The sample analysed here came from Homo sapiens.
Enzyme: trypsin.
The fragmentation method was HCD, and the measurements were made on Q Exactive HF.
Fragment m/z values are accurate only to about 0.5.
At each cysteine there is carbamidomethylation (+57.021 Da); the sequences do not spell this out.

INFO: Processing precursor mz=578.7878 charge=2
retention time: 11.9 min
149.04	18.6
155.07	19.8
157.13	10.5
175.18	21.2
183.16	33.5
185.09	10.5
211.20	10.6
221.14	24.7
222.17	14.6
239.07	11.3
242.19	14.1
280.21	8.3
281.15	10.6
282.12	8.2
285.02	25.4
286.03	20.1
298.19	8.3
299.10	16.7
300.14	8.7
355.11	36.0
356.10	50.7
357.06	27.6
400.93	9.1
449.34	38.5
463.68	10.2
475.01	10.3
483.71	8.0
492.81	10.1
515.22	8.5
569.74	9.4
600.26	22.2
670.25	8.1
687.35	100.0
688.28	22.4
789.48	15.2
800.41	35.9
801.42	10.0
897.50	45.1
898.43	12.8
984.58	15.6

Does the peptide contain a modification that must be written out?
No, none.

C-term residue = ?
That is arginine (R).

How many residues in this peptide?
Length: 11 residues.

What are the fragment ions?
- b2-18, 155.07
- y1-18, 157.13
- y1, 175.18
- b3-18, 242.19
- y7^2, 400.93
- y8^2, 449.34
- y9-18^2, 483.71
- y9^2, 492.81
- precursor-18^2, 569.74
- y5, 600.26
- y6, 687.35
- y6 iso1, 688.28
- y7, 800.41
- y7 iso1, 801.42
- y8, 897.50
- y8 iso1, 898.43
- y9, 984.58

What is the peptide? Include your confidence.
ATSPISSNSHR (confidence 0.99)

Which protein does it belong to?
Dual E2 ubiquitin-conjugating enzyme/E3 ubiquitin-protein ligase BIRC6 (BIRC6, Q9NR09), residues 579 to 589.

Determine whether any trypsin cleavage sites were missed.
The peptide contains none.